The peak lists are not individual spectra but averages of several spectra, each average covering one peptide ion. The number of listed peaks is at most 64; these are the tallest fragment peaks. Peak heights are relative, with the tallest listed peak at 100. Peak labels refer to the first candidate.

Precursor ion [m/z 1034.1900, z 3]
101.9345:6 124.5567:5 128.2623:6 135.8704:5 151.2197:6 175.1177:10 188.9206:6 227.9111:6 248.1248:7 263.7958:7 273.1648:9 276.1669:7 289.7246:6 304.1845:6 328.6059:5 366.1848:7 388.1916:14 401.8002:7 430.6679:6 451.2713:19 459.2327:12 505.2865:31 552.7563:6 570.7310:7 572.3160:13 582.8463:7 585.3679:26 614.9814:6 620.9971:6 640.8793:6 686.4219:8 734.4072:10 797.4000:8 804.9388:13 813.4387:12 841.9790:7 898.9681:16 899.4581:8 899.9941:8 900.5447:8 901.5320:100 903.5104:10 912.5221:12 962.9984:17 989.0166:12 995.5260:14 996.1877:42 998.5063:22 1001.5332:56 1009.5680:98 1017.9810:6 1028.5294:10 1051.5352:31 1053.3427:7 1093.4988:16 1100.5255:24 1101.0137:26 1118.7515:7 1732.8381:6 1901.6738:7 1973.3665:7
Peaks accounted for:
m/z 175.1177: y1
m/z 273.1648: b1
m/z 276.1669: y2
m/z 388.1916: b2
m/z 451.2713: b6++
m/z 459.2327: b3
m/z 505.2865: y9++
m/z 572.3160: b4
m/z 585.3679: y5
m/z 686.4219: y6
m/z 734.4072: b12++
m/z 804.9388: b14-NH3++
m/z 813.4387: b14++
m/z 898.9681: b16++
m/z 899.4581: b16++ isotope
m/z 901.5320: b6
m/z 912.5221: y8
m/z 962.9984: b17++
m/z 1001.5332: prec-H3PO4+++
m/z 1009.5680: y9
m/z 1028.5294: prec-NH3+++
m/z 1051.5352: y21-H3PO4++
m/z 1100.5255: y21++
m/z 1101.0137: y21++ isotope
Candidates:
1. [iTRAQ4plex]-QDAIGK[iTRAQ4plex]PPPSSTSAGNQS[Phospho]PPETPVLTR (very strong, 99%)
PTMs: an iTRAQ 4-plex tag on the N-terminus, an iTRAQ 4-plex tag on K6 and phosphorylation on S18
Calculated mass: 3099.5481 Da
Intensity explained: 65%

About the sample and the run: Biological source: Mus musculus. How were the ions fragmented? By HCD.